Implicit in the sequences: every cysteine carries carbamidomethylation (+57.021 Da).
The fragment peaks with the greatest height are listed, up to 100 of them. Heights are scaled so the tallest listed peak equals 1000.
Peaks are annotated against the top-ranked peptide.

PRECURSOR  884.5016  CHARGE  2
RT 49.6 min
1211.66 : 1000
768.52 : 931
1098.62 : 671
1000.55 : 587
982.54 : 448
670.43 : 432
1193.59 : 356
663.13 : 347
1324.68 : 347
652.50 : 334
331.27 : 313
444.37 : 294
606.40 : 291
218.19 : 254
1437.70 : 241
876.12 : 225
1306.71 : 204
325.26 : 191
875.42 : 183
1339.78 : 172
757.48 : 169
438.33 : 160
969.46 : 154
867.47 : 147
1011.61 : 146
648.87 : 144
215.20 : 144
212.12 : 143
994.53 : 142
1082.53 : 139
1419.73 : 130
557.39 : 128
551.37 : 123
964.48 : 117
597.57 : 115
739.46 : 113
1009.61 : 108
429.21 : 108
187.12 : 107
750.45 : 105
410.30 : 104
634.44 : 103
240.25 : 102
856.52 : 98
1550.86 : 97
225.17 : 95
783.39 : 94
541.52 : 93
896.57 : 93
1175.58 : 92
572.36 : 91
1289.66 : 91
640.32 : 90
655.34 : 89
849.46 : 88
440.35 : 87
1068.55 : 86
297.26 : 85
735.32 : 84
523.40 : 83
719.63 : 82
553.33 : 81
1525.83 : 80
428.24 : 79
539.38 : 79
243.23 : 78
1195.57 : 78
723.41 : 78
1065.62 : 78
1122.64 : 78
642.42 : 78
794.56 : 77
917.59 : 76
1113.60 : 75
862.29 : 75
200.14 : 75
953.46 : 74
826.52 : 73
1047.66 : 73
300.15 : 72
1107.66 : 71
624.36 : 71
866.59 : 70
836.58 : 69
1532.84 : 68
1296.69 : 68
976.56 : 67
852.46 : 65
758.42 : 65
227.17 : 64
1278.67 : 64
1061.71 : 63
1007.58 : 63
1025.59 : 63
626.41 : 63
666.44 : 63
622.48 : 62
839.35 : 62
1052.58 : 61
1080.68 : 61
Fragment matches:
y2: 218.19
y3: 331.27
y4: 444.37
y7: 768.52
y9: 1011.61
y10: 1098.62
y12: 1339.78
y14: 1525.83
b2: 243.23
b3: 300.15
b4: 429.21
b6: 670.43
b7: 757.48
b9: 1000.55
b12: 1324.68
b12^2+: 663.13
b13: 1437.70
b13^2+: 719.63
b14: 1550.86
y2-18: 200.14
y7-18: 750.45
y8-17: 866.59
b2-18: 225.17
b6-18: 652.50
b7-18: 739.46
b8-18: 867.47
b9-18: 982.54
b11-18: 1193.59
b12-18: 1306.71
b13-18: 1419.73
b14-18: 1532.84
a2: 215.20
a6: 642.42
a12: 1296.69
y5 or b5: 557.39
y11^2+ or b11^2+: 606.40
y11 or b11: 1211.66
parent-18^2+: 875.42
b7 M+1: 758.42
Peptide candidates:
#1 ELGEKLSQDPNIIIAK | probable, 90%
Mods: none | Molecular formula: C78H134N20O26 | Precursor mass error: +6.1 ppm | Protein: Protein disulfide-isomerase (PDIA3, A0A6J0TDZ9) | Measured neutral mass: 1766.989 Da | Order taken from the database: E1-L2, K5-L6, Q8-D9, P10-I12, A15-K16

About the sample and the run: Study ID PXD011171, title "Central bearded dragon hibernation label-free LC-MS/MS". Species sampled: Pogona vitticeps. The study profiles transcriptome and proteome changes across the hibernation season in a reptile, the central bearded dragon. Brain, heart and skeletal muscle were taken from three male animals per time point; proteomics compared late hibernation with 2 months post-arousal using label-free quantification. Proteolysis was carried out with trypsin. What were the spectra measured on? Orbitrap Fusion Lumos. Expect fragment mass errors of up to 0.5 m/z.